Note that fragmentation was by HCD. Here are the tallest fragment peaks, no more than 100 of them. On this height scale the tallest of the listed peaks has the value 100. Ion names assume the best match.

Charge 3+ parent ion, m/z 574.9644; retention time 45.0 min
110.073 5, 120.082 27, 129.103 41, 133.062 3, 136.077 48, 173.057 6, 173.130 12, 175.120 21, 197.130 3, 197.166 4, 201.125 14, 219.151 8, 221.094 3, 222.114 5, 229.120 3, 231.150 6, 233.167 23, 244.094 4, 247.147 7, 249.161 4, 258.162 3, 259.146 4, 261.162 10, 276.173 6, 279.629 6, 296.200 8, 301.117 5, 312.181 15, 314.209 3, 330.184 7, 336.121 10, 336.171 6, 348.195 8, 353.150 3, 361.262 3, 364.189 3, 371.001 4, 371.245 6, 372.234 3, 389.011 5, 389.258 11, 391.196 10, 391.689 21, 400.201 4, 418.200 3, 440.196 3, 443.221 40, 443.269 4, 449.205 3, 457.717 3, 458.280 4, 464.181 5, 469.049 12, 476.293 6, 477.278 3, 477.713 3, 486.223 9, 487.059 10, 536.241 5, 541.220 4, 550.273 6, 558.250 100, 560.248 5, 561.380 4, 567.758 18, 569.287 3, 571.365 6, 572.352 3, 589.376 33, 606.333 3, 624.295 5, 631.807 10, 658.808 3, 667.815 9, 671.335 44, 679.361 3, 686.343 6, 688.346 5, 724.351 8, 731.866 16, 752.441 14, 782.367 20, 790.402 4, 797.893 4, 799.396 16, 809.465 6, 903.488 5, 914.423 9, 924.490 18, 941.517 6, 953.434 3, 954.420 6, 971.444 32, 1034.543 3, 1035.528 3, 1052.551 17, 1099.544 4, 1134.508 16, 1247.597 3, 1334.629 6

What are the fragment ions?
{"y1+": 175.120, "y2+": 312.181, "y3+": 443.221, "y3++": 222.114, "y4+": 558.250, "y4++": 279.629, "y5+": 671.335, "y5++": 336.171, "y6+": 799.396, "y6++": 400.201, "y7+": 914.423, "y7++": 457.717, "y8+": 971.444, "y8++": 486.223, "y9+": 1134.508, "y9++": 567.758, "y10+": 1247.597, "y10++": 624.295, "y11+": 1334.629, "y11++": 667.815, "y13++": 797.893, "b2+": 276.173, "b3+": 389.258, "b4+": 476.293, "b5+": 589.376, "b6+": 752.441, "b7+": 809.465, "b8+": 924.490, "b9+": 1052.551, "y4-NH3+": 541.220, "y6-NH3+": 782.367, "y6-H2O++": 391.196, "y6-NH3++": 391.689, "y7-NH3++": 449.205, "y8-H2O+": 953.434, "y8-NH3+": 954.420, "y8-NH3++": 477.713, "y11-H2O++": 658.808, "b2-H2O+": 258.162, "b2-NH3+": 259.146, "b3-H2O+": 371.245, "b3-NH3+": 372.234, "b4-H2O+": 458.280, "b5-H2O+": 571.365, "b5-NH3+": 572.352, "b9-H2O+": 1034.543, "b9-NH3+": 1035.528, "a3+": 361.262, "a5+": 561.380, "p-NH3+++": 569.287, "internal GD": 173.057, "internal LS-CO": 173.130, "internal LS": 201.125, "internal YG": 221.094, "internal ID": 229.120, "internal FL-CO": 233.167, "internal DQ": 244.094, "internal FL": 261.162, "internal LSL-H2O": 296.200, "internal GDQ": 301.117, "internal LSL": 314.209, "internal FLS-H2O": 330.184, "internal YGD": 336.121, "internal FLS": 348.195, "internal SLY": 364.189, "internal YGDQ": 464.181, "internal LSLY": 477.278, "Imm-H": 110.073, "Imm-F": 120.082, "Imm-Y": 136.077}

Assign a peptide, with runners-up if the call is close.
1) KFLSLYGDQIDMHR | confident, 99%